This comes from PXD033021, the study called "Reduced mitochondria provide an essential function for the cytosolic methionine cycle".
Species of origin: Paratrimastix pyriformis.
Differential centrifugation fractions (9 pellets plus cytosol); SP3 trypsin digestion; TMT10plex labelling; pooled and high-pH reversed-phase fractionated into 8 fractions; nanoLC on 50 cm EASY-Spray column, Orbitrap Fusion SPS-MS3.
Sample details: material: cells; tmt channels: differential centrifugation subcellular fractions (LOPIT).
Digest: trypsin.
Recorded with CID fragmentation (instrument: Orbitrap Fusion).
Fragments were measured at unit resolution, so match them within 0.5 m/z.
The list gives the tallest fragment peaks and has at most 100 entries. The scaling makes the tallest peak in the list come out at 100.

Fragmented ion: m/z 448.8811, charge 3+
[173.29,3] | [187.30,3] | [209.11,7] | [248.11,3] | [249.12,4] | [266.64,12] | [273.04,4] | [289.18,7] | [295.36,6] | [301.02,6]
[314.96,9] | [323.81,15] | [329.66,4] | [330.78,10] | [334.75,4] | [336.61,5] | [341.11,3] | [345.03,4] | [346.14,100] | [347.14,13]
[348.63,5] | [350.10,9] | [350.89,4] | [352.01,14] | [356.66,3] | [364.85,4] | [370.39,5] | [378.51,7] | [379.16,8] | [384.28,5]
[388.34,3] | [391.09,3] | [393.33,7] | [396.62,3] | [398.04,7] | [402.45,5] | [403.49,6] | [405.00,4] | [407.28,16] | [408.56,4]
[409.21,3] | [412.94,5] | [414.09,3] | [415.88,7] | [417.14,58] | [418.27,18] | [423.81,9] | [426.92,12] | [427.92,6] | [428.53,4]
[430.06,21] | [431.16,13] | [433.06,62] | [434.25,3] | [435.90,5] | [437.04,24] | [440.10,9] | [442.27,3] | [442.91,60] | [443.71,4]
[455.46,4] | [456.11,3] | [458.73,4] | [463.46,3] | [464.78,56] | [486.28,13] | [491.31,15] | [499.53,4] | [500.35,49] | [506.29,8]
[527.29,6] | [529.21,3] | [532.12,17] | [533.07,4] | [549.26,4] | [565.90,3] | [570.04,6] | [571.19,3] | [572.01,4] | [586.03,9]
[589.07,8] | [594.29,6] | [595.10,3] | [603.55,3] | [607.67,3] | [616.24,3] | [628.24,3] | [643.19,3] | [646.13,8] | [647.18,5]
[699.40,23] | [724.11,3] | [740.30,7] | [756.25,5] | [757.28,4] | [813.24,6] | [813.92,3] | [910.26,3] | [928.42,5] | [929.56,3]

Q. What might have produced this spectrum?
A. {"LTHFAEGGDAGNR": "99%"}

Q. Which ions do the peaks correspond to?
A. y5++ = 266.64, y2 = 289.18, y7++ = 323.81, y3 = 346.14, b6++ = 350.10, b3 = 352.01, b7++ or y8-H2O++ = 379.16, b8++ = 407.28, y4 = 417.14, y4 iso1 = 418.27, y9++ = 423.81, prec-H2O+++ = 442.91, b9++ = 464.78, b10-H2O++ = 491.31, b10++ = 500.35, y5 = 532.12, y5 iso1 = 533.07, b12++ = 586.03, y7 = 646.13, b6 = 699.40, b7 = 756.25, b8 = 813.24, b9 = 928.42, b9 iso1 = 929.56

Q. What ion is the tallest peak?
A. The signal at m/z 346.14 corresponds to y3, namely the last 3 residues (GNR), charge 1+.

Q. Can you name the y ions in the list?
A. y2, y3, y4, y5, y7 and y9.